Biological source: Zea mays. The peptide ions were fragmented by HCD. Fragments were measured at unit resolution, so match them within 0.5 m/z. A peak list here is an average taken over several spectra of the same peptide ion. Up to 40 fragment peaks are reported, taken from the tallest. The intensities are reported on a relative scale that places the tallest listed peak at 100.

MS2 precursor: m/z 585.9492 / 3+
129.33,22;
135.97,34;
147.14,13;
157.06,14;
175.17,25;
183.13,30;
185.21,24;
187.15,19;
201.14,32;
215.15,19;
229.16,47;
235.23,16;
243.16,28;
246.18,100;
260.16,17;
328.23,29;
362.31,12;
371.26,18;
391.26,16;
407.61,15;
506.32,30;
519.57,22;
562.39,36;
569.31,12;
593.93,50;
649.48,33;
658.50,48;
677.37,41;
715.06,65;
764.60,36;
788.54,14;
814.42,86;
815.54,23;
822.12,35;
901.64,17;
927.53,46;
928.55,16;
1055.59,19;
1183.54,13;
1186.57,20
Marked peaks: 175.17: y1; 201.14: a2; 229.16: b2; 246.18: y2; 328.23: b3; 407.61: y7(2+); 562.39: y5; 593.93: y10(2+); 649.48: y11-H2O(2+); 658.50: y11(2+); 677.37: y6; 715.06: y12(2+); 764.60: y13(2+); 814.42: y7; 815.54: y7 M+1; 822.12: y14(2+); 927.53: y8; 928.55: y8 M+1; 1055.59: y9; 1186.57: y10
Top hit: LDVLEMQLHDSNDAR - very strong
Modifications: none
Bonds covered: 12 of 14